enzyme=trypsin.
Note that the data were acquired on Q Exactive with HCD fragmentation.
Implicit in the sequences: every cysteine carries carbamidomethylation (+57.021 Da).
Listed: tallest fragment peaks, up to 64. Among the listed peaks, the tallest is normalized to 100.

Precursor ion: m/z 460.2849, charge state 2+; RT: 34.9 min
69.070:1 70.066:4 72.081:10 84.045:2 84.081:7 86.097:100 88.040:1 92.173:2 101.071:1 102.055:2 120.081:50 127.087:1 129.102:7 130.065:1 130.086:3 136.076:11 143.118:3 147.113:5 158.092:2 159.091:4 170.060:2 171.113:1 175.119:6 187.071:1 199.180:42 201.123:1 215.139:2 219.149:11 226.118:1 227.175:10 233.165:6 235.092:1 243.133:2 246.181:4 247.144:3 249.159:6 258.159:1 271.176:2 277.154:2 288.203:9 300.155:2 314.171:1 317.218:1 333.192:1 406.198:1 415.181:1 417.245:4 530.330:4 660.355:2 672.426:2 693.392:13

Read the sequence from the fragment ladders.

The neutral mass is 918.555 Da for the 2+ precursor at m/z 460.2849.

y ladder (C-terminus first), start = water + proton (19.018):
y1 175.119: +156.101 = R
y2 288.203: +113.084 = L/I
y3 417.245: +129.042 = E
y4 530.330: +113.085 = L/I
y5 693.392: +163.062 = Y
Difference between MH+ and the last y ion: 226.17 = tentatively L/I + L/I

Together the steps give <gap 226.17>YLELR, with each open stretch written as its mass. Read L as L or I.

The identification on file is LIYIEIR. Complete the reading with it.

LI accounts for the 226.17 gap (calc. 226.168).
Its calculated mass is 918.554 Da, and the precursor gives 918.555.

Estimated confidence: firm
Annotated peaks:
- 84.045: Imm-E-H2O
- 86.097: Imm-L/I
- 102.055: Imm-E
- 136.076: Imm-Y
- 158.092: y1-NH3+
- 175.119: y1+
- 199.180: a2+
- 215.139: internal-IE-CO
- 227.175: b2+
- 243.133: internal-IE
- 249.159: internal-IY-CO
- 271.176: y2-NH3+
- 277.154: internal-IY
- 288.203: y2+
- 406.198: internal-YIE
- 417.245: y3+
- 530.330: y4+
- 693.392: y5+